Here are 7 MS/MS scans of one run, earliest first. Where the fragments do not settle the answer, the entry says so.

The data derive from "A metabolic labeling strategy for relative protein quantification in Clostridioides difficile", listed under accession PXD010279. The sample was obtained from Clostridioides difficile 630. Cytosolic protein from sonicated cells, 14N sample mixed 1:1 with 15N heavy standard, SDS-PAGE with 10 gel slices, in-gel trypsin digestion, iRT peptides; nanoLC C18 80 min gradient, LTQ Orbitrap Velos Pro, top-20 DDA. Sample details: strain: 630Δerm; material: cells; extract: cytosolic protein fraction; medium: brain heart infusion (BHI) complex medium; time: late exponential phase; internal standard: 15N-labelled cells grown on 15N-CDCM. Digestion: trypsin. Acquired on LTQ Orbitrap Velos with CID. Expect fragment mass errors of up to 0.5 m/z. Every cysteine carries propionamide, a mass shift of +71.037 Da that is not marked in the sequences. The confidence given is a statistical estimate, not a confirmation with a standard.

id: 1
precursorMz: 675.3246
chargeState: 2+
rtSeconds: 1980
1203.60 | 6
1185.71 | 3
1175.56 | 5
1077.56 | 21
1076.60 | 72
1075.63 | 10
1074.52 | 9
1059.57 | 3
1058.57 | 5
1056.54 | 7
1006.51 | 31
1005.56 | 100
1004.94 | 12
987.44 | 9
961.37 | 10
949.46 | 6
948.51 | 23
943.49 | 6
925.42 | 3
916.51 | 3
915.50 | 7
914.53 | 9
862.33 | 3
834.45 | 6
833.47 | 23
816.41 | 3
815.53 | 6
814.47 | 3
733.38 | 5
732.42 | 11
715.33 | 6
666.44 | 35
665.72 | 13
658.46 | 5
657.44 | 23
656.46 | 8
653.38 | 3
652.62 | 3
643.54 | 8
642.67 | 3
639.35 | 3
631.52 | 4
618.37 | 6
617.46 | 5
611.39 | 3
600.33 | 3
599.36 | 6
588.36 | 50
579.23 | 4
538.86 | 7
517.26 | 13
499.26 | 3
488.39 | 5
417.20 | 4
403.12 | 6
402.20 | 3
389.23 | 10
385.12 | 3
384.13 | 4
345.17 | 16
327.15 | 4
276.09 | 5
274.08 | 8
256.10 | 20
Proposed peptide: SSVAGN(deam)TDEVIEK
Confidence in the match: almost certain
Other possibilities: none
Assignments:
| m/z | ion |
|---|---|
| 256.10 | b3-H2O |
| 274.08 | b3 |
| 276.09 | y2 |
| 327.15 | b4-H2O |
| 345.17 | b4 |
| 384.13 | b5-H2O |
| 389.23 | y3 |
| 402.20 | b5 |
| 417.20 | y7^2 |
| 488.39 | y4 |
| 499.26 | b6-H2O |
| 517.26 | b6 |
| 538.86 | y10^2 |
| 588.36 | y11^2 |
| 599.36 | y5-H2O |
| 617.46 | y5 |
| 618.37 | b7 |
| 666.44 | precursor-H2O^2 |
| 732.42 | y6 |
| 733.38 | b8 |
| 815.53 | y7-H2O |
| 833.47 | y7 |
| 862.33 | b9 |
| 943.49 | b10-H2O |
| 948.51 | y8 |
| 949.46 | y8 iso1 |
| 961.37 | b10 |
| 987.44 | y9-H2O |
| 1005.56 | y9 |
| 1006.51 | y9 iso1 |
| 1056.54 | b11-H2O |
| 1058.57 | y10-H2O |
| 1074.52 | b11 |
| 1076.60 | y10 |
| 1077.56 | y10 iso1 |
| 1185.71 | b12-H2O |
| 1203.60 | b12 |

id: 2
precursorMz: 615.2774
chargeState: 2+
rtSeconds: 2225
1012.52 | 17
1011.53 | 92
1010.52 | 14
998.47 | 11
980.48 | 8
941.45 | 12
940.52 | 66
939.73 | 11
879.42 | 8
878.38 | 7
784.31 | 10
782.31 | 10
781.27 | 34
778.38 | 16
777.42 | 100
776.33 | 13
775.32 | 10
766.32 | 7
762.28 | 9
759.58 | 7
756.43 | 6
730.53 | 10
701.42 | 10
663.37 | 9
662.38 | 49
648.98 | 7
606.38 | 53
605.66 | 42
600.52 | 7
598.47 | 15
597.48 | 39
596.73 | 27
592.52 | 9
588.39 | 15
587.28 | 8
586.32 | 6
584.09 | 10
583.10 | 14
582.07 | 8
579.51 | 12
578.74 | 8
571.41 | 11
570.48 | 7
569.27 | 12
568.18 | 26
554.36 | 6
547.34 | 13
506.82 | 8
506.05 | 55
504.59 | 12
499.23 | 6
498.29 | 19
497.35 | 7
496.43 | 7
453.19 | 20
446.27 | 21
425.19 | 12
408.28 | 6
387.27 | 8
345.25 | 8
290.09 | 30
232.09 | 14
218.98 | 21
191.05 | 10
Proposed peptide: SMAYDN(deam)TTLGR
Confidence in the match: almost certain
Other possibilities: none
Assignments:
| m/z | ion |
|---|---|
| 191.05 | a2 |
| 218.98 | b2 |
| 232.09 | y2 |
| 290.09 | b3 |
| 345.25 | y3 |
| 425.19 | a4 |
| 446.27 | y4 |
| 453.19 | b4 |
| 497.35 | y9-H2O^2 |
| 547.34 | y5 |
| 568.18 | b5 |
| 569.27 | b5 iso1 |
| 606.38 | precursor-H2O^2 |
| 662.38 | y6 |
| 663.37 | y6 iso1 |
| 766.32 | b7-H2O |
| 777.42 | y7 |
| 778.38 | y7 iso1 |
| 784.31 | b7 |
| 940.52 | y8 |
| 941.45 | y8 iso1 |
| 980.48 | b9-H2O |
| 998.47 | b9 |
| 1011.53 | y9 |
| 1012.52 | y9 iso1 |

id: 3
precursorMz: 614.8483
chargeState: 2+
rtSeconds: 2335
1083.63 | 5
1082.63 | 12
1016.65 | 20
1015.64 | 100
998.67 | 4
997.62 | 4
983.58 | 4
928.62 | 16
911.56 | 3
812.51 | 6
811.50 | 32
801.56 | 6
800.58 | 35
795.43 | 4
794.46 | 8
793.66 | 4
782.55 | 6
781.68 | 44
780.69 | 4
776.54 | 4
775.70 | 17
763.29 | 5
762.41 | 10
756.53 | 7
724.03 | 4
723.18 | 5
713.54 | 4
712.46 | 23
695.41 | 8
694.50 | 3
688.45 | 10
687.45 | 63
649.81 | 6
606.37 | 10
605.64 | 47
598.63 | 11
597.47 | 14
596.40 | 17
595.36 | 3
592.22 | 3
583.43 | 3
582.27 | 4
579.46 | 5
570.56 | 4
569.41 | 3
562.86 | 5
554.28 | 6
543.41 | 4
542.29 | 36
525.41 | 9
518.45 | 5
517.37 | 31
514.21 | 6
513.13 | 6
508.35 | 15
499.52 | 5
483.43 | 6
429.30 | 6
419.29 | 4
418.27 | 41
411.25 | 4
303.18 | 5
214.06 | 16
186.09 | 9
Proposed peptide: NVSQIAVVN(deam)GVK
Confidence in the match: almost certain
Other possibilities: none
Assignments:
| m/z | ion |
|---|---|
| 186.09 | a2 |
| 214.06 | b2 |
| 303.18 | y3 |
| 411.25 | b4-H2O |
| 418.27 | y4 |
| 419.29 | y4 iso1 |
| 429.30 | b4 |
| 508.35 | y10^2 |
| 517.37 | y5 |
| 518.45 | y5 iso1 |
| 525.41 | b5-NH3 |
| 542.29 | b5 |
| 543.41 | b5 iso1 |
| 595.36 | b6-H2O |
| 596.40 | b6-NH3 |
| 605.64 | precursor-H2O^2 |
| 687.45 | y7 |
| 688.45 | y7 iso1 |
| 694.50 | b7-H2O |
| 695.41 | b7-NH3 |
| 712.46 | b7 |
| 713.54 | b7 iso1 |
| 794.46 | b8-NH3 |
| 795.43 | b8-NH3 iso1 |
| 800.58 | y8 |
| 801.56 | y8 iso1 |
| 811.50 | b8 |
| 812.51 | b8 iso1 |
| 911.56 | y9-NH3 |
| 928.62 | y9 |
| 983.58 | b10 |
| 997.62 | y10-H2O |
| 998.67 | y10-NH3 |
| 1015.64 | y10 |
| 1016.65 | y10 iso1 |
| 1082.63 | b11 |
| 1083.63 | b11 iso1 |

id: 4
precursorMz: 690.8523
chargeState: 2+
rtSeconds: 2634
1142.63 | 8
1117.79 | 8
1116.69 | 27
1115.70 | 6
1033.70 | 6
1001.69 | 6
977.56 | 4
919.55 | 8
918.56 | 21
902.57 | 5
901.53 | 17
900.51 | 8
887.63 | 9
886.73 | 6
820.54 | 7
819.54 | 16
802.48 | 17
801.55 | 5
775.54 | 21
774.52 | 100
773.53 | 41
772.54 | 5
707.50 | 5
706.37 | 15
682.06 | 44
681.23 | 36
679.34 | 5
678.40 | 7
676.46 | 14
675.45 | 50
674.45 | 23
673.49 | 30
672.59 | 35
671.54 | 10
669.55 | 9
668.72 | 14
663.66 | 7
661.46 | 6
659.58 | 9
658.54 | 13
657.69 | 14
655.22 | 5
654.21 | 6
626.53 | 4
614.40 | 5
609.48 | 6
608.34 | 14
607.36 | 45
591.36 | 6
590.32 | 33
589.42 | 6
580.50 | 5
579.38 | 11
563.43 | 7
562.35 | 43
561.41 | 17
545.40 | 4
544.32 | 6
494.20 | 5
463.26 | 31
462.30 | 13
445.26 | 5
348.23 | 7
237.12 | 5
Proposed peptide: YTDNIVIVN(deam)SNK
Confidence in the match: highly likely
Other possibilities: YTDNIVIVNSN(deam)K [less likely]
The doubt is over which residue is modified.
Assignments (first sequence):
| m/z | ion |
|---|---|
| 237.12 | a2 |
| 348.23 | y3 |
| 445.26 | y4-H2O |
| 463.26 | y4 |
| 494.20 | b4 |
| 544.32 | y5-H2O |
| 562.35 | y5 |
| 563.43 | y5 iso1 |
| 579.38 | a5 |
| 589.42 | b5-H2O |
| 590.32 | b5-NH3 |
| 591.36 | b5-NH3 iso1 |
| 607.36 | b5 |
| 608.34 | b5 iso1 |
| 675.45 | y6 |
| 676.46 | y6 iso1 |
| 678.40 | a6 |
| 682.06 | precursor-H2O^2 |
| 706.37 | b6 |
| 707.50 | b6 iso1 |
| 774.52 | y7 |
| 775.54 | y7 iso1 |
| 801.55 | b7-H2O |
| 802.48 | b7-NH3 |
| 819.54 | b7 |
| 820.54 | b7 iso1 |
| 887.63 | y8 |
| 900.51 | b8-H2O |
| 901.53 | b8-NH3 |
| 902.57 | b8-NH3 iso1 |
| 918.56 | b8 |
| 919.55 | b8 iso1 |
| 1001.69 | y9 |
| 1033.70 | b9 |
| 1116.69 | y10 |
| 1117.79 | y10 iso1 |

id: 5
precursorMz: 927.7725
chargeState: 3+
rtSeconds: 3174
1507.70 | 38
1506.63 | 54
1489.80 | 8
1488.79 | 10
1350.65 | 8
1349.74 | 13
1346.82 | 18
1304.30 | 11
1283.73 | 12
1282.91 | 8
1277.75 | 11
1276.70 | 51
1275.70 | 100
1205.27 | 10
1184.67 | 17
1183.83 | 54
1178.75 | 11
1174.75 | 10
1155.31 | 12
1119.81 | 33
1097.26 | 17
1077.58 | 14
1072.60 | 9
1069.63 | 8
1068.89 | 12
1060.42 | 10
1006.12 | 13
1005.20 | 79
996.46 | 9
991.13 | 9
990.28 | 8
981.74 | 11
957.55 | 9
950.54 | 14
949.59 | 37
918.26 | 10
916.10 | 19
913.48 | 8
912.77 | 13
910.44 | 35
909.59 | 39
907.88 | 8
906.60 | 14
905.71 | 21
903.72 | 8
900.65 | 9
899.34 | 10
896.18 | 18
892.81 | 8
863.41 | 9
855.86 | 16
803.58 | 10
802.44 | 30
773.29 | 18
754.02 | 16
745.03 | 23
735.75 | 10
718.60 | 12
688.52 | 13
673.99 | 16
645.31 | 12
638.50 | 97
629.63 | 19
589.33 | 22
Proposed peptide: SEAQGATKPSN(deam)M(ox)DTAPTQFNVTDVVR
Confidence in the match: highly likely
Other possibilities: none
Assignments:
| m/z | ion |
|---|---|
| 589.33 | y5 |
| 638.50 | y11^2 |
| 645.31 | b7 |
| 673.99 | y12^2 |
| 688.52 | y6 |
| 718.60 | b14^2 |
| 754.02 | b15^2 |
| 773.29 | b8 |
| 802.44 | y7 |
| 803.58 | y7 iso1 |
| 855.86 | y15^2 or y24^3 |
| 907.88 | b18-H2O^2 |
| 949.59 | y8 |
| 950.54 | y8 iso1 |
| 957.55 | b10 |
| 1005.20 | y18^2 |
| 1072.60 | b11 |
| 1077.58 | y9 |
| 1097.26 | b21^2 |
| 1119.81 | y20^2 |
| 1155.31 | y21^2 |
| 1178.75 | y10 |
| 1183.83 | y22^2 |
| 1205.27 | b23^2 |
| 1275.70 | y11 |
| 1276.70 | y11 iso1 |
| 1304.30 | b25^2 |
| 1346.82 | y12 |
| 1506.63 | b15 |
| 1507.70 | b15 iso1 |

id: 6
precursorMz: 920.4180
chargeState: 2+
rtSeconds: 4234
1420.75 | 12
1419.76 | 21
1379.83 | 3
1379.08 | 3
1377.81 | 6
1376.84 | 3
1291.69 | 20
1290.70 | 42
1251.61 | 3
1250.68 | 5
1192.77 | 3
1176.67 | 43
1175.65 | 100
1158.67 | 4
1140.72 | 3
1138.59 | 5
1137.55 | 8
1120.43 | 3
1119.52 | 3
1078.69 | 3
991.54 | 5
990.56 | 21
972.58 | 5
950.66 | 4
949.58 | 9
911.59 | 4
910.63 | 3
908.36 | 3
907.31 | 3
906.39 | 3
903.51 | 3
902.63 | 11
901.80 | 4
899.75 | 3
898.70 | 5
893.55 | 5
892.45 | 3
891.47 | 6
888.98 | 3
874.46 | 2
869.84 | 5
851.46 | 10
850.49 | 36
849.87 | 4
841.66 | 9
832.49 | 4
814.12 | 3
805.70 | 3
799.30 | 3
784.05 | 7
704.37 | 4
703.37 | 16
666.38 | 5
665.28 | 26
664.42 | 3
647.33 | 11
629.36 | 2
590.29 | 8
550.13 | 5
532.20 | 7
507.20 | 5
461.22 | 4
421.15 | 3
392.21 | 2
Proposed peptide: TGN(deam)FEDPEVFLEEGQK
Confidence in the match: highly likely
Other possibilities: none
Assignments:
| m/z | ion |
|---|---|
| 421.15 | b4 |
| 461.22 | y4 |
| 532.20 | b5-H2O |
| 590.29 | y5 |
| 647.33 | b6-H2O |
| 665.28 | b6 |
| 666.38 | b6 iso1 |
| 703.37 | y6 |
| 704.37 | y6 iso1 |
| 784.05 | y13^2 |
| 841.66 | y14^2 |
| 850.49 | y7 |
| 851.46 | y7 iso1 |
| 874.46 | b8-NH3 |
| 891.47 | b8 |
| 892.45 | b8 iso1 |
| 911.59 | precursor-H2O^2 |
| 949.58 | y8 |
| 950.66 | y8 iso1 |
| 972.58 | b9-H2O |
| 990.56 | b9 |
| 991.54 | b9 iso1 |
| 1078.69 | y9 |
| 1119.52 | b10-H2O |
| 1137.55 | b10 |
| 1138.59 | b10 iso1 |
| 1158.67 | y10-NH3 |
| 1175.65 | y10 |
| 1176.67 | y10 iso1 |
| 1250.68 | b11 |
| 1251.61 | b11 iso1 |
| 1290.70 | y11 |
| 1291.69 | y11 iso1 |
| 1419.76 | y12 |
| 1420.75 | y12 iso1 |

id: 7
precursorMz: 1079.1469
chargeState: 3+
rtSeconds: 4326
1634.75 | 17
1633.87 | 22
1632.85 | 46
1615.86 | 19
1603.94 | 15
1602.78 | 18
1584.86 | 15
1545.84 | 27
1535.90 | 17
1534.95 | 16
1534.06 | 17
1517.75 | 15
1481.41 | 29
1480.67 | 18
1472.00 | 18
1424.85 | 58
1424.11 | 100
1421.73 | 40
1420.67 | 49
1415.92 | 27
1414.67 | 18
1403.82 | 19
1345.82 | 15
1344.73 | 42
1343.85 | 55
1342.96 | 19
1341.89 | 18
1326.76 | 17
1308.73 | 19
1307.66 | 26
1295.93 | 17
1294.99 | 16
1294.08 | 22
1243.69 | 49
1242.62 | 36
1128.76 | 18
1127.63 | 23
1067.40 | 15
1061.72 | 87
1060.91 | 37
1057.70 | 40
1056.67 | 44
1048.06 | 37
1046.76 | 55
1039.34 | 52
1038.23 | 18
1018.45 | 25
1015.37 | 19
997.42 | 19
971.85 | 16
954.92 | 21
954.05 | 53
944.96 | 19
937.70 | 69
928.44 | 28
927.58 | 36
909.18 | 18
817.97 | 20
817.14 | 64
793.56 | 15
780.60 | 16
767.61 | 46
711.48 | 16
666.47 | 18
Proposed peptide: NGDACVDFNEGDILVSTATDAEM(ox)NNYIEK
Confidence in the match: more likely than not
Other possibilities: N(deam)GNACVDFNEGDILVSTATDAEM(ox)NNYIEK [less likely]; NGNACVDFNEGDILVSTATDAEM(ox)NNYIEK with an M+1 precursor [less likely]
Assignments (first sequence):
| m/z | ion |
|---|---|
| 666.47 | y5 |
| 780.60 | y6 |
| 927.58 | y7 |
| 1056.67 | y8 |
| 1127.63 | y9 |
| 1128.76 | y9 iso1 |
| 1242.62 | y10 |
| 1326.76 | y11-NH3 |
| 1342.96 | b25^2 |
| 1343.85 | y11 |
| 1344.73 | y11 iso1 |
| 1414.67 | y12 |
| 1424.11 | b26^2 |
| 1472.00 | b27-H2O^2 |
| 1480.67 | b27^2 |
| 1602.78 | y14 |
| 1603.94 | y14 iso1 |
| 1615.86 | b15-H2O |